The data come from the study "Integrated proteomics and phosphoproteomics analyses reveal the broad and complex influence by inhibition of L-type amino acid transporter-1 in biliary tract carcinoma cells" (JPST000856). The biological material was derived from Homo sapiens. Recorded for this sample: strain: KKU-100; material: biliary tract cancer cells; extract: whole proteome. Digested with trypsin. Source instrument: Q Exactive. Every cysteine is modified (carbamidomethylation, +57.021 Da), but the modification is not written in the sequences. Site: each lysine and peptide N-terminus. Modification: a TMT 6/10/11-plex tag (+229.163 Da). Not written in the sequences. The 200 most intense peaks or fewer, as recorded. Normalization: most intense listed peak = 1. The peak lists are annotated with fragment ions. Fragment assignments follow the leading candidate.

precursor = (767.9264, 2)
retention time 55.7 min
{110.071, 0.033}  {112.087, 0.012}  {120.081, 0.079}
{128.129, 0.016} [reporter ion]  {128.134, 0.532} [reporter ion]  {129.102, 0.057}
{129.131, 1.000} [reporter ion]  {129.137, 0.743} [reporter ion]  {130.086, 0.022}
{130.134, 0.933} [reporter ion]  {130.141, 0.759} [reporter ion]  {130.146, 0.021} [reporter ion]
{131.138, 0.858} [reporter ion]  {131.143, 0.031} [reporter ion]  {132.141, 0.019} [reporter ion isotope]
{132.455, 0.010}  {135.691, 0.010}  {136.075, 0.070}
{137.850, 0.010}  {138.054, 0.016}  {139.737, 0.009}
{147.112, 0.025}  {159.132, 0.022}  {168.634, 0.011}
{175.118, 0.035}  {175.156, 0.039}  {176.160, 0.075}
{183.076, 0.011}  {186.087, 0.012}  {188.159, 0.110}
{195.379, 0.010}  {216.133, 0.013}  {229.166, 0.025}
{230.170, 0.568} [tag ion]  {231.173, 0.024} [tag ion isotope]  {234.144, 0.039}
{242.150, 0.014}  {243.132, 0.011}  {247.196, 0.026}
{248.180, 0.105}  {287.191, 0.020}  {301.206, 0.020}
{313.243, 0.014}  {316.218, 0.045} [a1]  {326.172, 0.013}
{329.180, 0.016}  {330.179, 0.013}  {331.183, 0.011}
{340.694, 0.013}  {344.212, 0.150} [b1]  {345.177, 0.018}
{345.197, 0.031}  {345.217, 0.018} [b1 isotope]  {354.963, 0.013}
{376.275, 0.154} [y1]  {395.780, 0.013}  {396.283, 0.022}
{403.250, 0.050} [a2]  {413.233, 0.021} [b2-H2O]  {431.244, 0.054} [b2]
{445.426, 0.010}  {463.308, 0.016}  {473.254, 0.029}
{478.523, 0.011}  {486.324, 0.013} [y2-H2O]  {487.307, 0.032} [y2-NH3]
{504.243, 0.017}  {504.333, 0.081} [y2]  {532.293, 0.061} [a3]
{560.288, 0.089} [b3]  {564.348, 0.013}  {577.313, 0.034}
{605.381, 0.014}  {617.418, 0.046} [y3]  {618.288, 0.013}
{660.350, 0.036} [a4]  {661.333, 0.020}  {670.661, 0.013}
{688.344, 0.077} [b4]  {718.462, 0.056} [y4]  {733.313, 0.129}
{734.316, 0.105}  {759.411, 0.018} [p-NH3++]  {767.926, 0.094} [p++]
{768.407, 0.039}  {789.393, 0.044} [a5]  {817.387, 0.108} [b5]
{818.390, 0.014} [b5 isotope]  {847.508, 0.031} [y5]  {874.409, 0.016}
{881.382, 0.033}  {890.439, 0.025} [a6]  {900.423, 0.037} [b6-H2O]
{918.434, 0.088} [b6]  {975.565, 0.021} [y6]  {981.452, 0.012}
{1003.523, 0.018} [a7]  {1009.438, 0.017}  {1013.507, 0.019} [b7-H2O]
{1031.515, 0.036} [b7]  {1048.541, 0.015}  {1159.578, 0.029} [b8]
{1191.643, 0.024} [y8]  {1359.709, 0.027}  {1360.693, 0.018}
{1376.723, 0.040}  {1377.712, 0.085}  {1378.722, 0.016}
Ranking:
#1 NSEQETLQK: 99%
PTMs: only the fixed ones; Molecular formula: C59[13C]8H113N15[15N]2O23; Explained intensity: 79%; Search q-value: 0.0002; Species: Homo sapiens; Neutral mass: 1533.838 Da; Order taken from the database: none